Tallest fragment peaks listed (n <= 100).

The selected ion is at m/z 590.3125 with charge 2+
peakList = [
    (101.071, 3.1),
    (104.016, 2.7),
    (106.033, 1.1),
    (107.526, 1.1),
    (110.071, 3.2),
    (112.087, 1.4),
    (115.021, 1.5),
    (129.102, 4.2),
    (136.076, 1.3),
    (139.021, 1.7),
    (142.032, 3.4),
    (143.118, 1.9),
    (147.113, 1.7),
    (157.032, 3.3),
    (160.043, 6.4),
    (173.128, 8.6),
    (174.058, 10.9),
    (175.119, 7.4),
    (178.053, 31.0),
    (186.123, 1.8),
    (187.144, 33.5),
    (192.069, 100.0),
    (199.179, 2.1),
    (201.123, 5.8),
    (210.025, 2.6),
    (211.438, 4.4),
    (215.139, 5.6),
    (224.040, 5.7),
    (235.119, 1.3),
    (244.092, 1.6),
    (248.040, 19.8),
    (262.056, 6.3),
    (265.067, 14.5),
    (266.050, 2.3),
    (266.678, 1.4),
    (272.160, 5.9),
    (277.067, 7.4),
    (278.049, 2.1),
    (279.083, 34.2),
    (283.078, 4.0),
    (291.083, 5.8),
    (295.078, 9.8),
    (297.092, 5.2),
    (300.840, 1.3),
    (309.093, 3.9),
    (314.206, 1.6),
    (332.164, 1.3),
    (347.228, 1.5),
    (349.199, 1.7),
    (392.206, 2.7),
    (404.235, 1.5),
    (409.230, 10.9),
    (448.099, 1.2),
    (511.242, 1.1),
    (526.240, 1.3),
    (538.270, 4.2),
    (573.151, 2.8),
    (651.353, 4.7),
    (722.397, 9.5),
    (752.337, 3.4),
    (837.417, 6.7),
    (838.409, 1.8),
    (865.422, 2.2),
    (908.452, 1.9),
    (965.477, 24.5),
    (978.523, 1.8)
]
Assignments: 110.071 (H immonium), 112.087 (R-NH3 immonium), 175.119 (y1), 187.144 (a2), 215.139 (b2), 244.092 (internal-GAD), 272.160 (b3), 392.206 (y3-NH3), 409.230 (y3), 511.242 (b6-H2O), 538.270 (y4), 651.353 (y5), 722.397 (y6), 837.417 (y7), 908.452 (y8), 965.477 (y9)
Peptide: TLGADALEPHR - good
PTMs: none | Bonds covered: 8 of 10 | Neutral mass: 1178.610 Da | Order not fixed by the main ion series: T1-L2, P9-H10

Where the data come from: Protease used: trypsin. Analysis was carried out on Q Exactive HF.